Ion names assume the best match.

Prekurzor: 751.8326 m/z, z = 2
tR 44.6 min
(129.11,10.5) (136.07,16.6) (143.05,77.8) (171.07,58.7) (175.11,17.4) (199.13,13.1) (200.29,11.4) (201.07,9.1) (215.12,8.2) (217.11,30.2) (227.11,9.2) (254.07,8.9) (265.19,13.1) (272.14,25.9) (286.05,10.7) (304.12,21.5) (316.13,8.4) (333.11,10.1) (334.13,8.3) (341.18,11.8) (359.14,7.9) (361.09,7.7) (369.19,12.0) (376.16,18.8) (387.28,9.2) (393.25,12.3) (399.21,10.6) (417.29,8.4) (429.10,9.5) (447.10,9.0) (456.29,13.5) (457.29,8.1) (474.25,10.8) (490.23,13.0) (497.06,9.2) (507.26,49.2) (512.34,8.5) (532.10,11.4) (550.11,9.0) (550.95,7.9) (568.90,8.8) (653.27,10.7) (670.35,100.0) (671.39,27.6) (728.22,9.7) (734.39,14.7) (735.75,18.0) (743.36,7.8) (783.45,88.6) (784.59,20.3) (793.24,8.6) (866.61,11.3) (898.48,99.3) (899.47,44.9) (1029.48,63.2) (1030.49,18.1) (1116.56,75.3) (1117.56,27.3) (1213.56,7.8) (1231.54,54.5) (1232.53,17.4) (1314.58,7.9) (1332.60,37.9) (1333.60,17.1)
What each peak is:
y_1: 175.11
y_2: 393.25
y_3: 507.26
y_4: 670.35
y_5: 783.45
y_6: 898.48
y_7: 1029.48
y_8: 1116.56
y_9: 1231.54
y_10: 1332.60
b_2: 171.07
b_3: 272.14
b_4: 387.28
b_5: 474.25
y_2-17: 376.16
y_3-17: 490.23
y_4-17: 653.27
y_9-18: 1213.56
y_10-18: 1314.58
b_4-18: 369.19
b_5-18: 456.29
a_2: 143.05
a_4: 359.14
Y immonium: 136.07
y_4 13C: 671.39
y_5 13C: 784.59
y_6 13C: 899.47
y_7 13C: 1030.49
y_8 13C: 1117.56
y_9 13C: 1232.53
y_10 13C: 1333.60
Interpretation: GLTDSMDLYNW[+31.9898]R, 90%
PTMs: dioxidation on W11
Molecular formula: C64H95N17O23S
Error: -0.1 ppm
Backbone bonds with an ion: 10 of 11
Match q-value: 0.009
Protein: Phage tail region protein (Ccel_1502, B8I228)
Location: 68-79
Taxon: Ruminiclostridium cellulolyticum

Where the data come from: Proteins were subjected to digestion with trypsin. The mass spectrometer used was LTQ Orbitrap Elite, with HCD as the fragmentation method. Fragment m/z values are accurate only to about 0.5.